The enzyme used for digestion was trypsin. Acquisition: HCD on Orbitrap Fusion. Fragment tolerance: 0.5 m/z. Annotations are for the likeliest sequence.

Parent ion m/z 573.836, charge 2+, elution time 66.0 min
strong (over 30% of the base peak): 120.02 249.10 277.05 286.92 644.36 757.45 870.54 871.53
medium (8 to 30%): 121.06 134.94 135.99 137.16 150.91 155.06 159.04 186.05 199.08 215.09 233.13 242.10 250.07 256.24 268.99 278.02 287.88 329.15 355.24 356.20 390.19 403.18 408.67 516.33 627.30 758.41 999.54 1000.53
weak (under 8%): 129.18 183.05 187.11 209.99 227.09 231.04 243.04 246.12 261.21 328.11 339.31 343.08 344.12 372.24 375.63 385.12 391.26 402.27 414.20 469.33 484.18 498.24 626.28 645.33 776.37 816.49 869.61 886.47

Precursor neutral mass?
Subtract 1.00728 from the m/z and multiply the result by 2: 1145.657 Da.

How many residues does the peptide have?
Its length is 9 residues.

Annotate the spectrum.
137.16 → y1-H2O
155.06 → y1
249.10 → a2
256.24 → y2
277.05 → b2
372.24 → b3-H2O
385.12 → y3-H2O
390.19 → b3
391.26 → b3 M+1
403.18 → y3
498.24 → y4-H2O
516.33 → y4
626.28 → y5-H2O
627.30 → y5-NH3
644.36 → y5
645.33 → y5 M+1
757.45 → y6
758.41 → y6 M+1
870.54 → y7
871.53 → y7 M+1
999.54 → y8
1000.53 → y8 M+1

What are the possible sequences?
FELIQIFTK(+8)
Reliability: 0.99
Not ruled out: none in contention

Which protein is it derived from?
Glycylpeptide N-tetradecanoyltransferase (NMT1, P14743), residues 283 to 291.

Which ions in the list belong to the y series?
y1, y2, y3, y4, y5, y6, y7 and y8.

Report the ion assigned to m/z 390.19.
Peak at m/z 390.19, assigned b3: the first 3 residues (FEL), charge 1+.

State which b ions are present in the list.
b2 and b3.